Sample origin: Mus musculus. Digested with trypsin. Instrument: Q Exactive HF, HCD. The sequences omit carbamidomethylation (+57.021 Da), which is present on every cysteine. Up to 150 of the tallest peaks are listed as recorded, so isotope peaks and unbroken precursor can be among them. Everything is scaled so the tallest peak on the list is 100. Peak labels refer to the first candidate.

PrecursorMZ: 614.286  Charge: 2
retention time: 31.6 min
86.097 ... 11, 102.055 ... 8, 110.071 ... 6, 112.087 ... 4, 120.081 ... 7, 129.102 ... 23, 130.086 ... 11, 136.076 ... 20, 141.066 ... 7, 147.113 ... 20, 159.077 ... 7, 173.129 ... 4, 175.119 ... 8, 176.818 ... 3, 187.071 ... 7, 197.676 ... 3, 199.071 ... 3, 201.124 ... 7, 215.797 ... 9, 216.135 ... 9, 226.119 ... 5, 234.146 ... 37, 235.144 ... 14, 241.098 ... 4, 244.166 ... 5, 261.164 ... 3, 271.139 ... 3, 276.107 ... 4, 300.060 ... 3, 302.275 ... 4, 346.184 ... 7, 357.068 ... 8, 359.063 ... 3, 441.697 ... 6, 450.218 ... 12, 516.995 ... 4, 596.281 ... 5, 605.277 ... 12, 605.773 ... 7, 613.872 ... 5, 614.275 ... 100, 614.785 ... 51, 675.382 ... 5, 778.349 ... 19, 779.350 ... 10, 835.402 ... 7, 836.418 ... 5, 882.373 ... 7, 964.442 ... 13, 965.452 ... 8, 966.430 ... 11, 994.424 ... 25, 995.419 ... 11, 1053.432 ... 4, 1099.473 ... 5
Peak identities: 102.055 -> imm(E); 112.087 -> imm(R-NH3); 120.081 -> imm(F); 129.102 -> y1-H2O+; 130.086 -> y1-NH3+; 136.076 -> imm(Y); 147.113 -> y1+; 216.135 -> y2-H2O+; 234.146 -> y2+; 346.184 -> b2+; 441.697 -> y8++; 450.218 -> y4+; 605.277 -> precursor-H2O++; 778.349 -> b6+; 779.350 -> b6+ M+1; 882.373 -> y8+; 966.430 -> a8+; 994.424 -> b8+; 995.419 -> b8+ M+1
Rank 1: (ac)-RFPGYDSESK
Chance of being right: 40%
Alternative assignments: something unlisted, probability 60%